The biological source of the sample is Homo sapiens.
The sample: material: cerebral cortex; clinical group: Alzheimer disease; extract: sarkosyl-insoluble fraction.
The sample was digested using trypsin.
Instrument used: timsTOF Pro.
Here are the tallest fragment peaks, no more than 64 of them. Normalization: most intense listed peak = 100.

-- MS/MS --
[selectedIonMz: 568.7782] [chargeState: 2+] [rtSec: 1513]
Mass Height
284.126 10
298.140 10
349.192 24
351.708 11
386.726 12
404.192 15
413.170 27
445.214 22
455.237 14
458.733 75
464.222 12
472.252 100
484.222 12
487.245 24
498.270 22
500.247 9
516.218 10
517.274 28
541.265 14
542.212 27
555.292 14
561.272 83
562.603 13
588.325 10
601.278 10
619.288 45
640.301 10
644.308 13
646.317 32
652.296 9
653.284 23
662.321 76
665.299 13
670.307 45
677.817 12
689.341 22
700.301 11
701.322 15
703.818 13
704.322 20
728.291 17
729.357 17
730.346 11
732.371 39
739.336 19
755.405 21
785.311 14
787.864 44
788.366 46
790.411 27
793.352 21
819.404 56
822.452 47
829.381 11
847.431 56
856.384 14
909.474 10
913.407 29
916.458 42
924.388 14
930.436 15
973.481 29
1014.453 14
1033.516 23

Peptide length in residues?
Number of residues: 11.

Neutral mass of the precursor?
Subtract 1.00728 from the m/z and multiply the result by 2: 1135.542 Da.

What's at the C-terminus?
Lysine (K).

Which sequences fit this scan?
YGPSLM[+15.9949]PGGNK
How sure: near certain, 99%

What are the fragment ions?
445.214 internal-PSLM[+15.9949] | 458.733 y9(2+) | 472.252 y5 | 487.245 y10(2+) | 500.247 b5-H2O | 555.292 y6-CH4SO | 619.288 y6 | 665.299 b6 | 732.371 y7 | 755.405 y8-CH4SO | 819.404 y8 | 916.458 y9 | 973.481 y10
Likely co-fragmented peptide: KPAEDEWGKTPDAMK, 3+, precursor 568.28. Ions: 349.192 y3 | 464.222 y4 | 541.265 b5 | 561.272 y5 | 662.321 y6 | 670.307 b6 | 790.411 y7 | 847.431 y8 | 856.384 b7 | 913.407 b8 | 1033.516 y9